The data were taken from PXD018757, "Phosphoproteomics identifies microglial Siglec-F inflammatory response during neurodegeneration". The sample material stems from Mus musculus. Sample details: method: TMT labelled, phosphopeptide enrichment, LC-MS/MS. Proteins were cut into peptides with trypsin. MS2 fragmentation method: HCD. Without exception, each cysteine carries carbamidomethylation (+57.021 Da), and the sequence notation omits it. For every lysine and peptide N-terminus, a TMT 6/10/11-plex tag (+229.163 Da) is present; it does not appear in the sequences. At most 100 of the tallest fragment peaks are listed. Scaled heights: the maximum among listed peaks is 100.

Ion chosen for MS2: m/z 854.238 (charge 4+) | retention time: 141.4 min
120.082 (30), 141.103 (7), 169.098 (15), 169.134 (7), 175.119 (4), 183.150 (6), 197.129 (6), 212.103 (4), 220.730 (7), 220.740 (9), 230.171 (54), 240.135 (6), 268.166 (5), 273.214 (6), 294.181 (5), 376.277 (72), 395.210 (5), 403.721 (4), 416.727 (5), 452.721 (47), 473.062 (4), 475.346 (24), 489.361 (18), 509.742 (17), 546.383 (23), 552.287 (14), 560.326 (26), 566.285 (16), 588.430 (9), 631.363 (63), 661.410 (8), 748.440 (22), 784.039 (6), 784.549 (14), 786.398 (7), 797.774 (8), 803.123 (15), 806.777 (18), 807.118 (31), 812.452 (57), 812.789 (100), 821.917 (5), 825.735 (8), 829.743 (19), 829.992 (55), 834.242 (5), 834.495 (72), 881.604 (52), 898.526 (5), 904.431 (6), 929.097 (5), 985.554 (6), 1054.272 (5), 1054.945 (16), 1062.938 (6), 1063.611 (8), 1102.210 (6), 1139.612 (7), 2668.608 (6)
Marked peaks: 230.171: tag ion | 294.181: int. PPV | 376.277: y1 | 395.210: b5++ | 452.721: b6++ | 489.361: y2 | 509.742: b7++ | 566.285: b8++ | 588.430: y3 | 784.549: y5 | 786.398: b12++ | 821.917: b13++ | 829.743: p-H3PO4++++ | 829.992: p-H3PO4++++ isotope | 881.604: y6 | 904.431: b6
Top hit: SSNRDDNLPLTEAVRPKT[Phospho]PPVVIK
Estimated probability: 0.90
Chemical formula: C139[13C]12H257N37[15N]3O46P
Calculated mass: 3412.9052 Da
Intensity explained: 37%
Bonds covered: 11 of 23
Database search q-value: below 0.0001
Protein: Synapse-associated protein 1 (Syap1, Q9D5V6)
Location: 245-268
Species: Mus musculus
Measured neutral mass: 3412.923 Da
Order taken from the database: S1-D5, P9-E12, V14-T18, P20-V21